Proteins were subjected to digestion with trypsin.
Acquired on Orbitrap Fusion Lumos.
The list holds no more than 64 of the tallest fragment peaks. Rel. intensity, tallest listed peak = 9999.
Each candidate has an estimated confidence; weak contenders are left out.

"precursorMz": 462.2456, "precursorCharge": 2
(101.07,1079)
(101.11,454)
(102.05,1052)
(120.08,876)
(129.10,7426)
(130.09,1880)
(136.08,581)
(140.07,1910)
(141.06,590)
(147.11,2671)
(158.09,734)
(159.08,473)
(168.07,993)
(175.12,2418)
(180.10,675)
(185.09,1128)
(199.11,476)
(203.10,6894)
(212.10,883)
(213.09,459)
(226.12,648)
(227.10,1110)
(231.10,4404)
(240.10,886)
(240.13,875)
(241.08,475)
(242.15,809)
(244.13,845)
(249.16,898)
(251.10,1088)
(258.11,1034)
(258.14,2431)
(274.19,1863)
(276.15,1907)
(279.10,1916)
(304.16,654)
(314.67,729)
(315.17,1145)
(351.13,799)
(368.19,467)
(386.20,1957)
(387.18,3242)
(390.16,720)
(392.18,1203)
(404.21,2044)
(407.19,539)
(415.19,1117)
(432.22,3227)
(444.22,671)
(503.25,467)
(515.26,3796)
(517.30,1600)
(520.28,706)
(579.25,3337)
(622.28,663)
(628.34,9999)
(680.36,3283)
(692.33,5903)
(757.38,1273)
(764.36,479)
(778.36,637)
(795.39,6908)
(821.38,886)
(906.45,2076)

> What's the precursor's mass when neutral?
922.477 Da, found by subtracting 1.00728 from the m/z and multiplying the difference by 2.

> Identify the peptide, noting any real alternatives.
KDYIQEK (highly likely, 90%); alternatively KDYLQEK (less likely, 10%)
The sequence fits with Ile and with Leu.

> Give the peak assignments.
129.10: y1-H2O; 795.39: y6; 680.36: y5; 387.18: y3-NH3; 147.11: y1; 258.14: y2-H2O; 404.21: y3; 386.20: y3-H2O; 276.15: y2; 130.09: y1-NH3; 517.30: y4; 392.18: internal DYI; 227.10: b2-NH3; 101.07: imm(Q); 102.05: imm(E); 244.13: b2; 390.16: b3-NH3; 520.28: b4; 226.12: b2-H2O; 778.36: y6-NH3; 136.08: imm(Y); 407.19: b3; 503.25: b4-NH3; 101.11: a1